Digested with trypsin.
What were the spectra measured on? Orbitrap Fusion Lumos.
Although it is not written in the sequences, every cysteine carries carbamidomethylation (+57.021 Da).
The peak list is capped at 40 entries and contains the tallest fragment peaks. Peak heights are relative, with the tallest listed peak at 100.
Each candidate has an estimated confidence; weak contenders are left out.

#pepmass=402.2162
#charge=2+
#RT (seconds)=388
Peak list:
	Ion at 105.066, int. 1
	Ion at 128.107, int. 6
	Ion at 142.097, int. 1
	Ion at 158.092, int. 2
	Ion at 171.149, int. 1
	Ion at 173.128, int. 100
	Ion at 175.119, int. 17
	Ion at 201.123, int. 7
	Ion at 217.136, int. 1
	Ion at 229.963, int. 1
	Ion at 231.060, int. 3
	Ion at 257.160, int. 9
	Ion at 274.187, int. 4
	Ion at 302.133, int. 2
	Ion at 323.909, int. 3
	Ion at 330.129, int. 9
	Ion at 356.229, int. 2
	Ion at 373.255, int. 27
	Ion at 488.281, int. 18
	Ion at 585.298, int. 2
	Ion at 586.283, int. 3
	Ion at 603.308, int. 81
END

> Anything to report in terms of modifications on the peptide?
Negative.

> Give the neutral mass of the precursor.
With 1.00728 as the proton mass, (m/z − 1.00728) × 2 = 802.418 Da.

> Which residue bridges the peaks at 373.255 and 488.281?
Observed difference: 115.026. Matching residue: aspartate (D). Residue mass: 115.027.

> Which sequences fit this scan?
SIDDVVR
Conf.: confident, 99%
Other possibilities: none close

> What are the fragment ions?
y1-NH3: 158.092
a2: 173.128
y1: 175.119
b2: 201.123
internal DD: 231.060
y2-NH3: 257.160
y2: 274.187
internal DDV: 330.129
y3-NH3: 356.229
y3: 373.255
y4: 488.281
y5-H2O: 585.298
y5-NH3: 586.283
y5: 603.308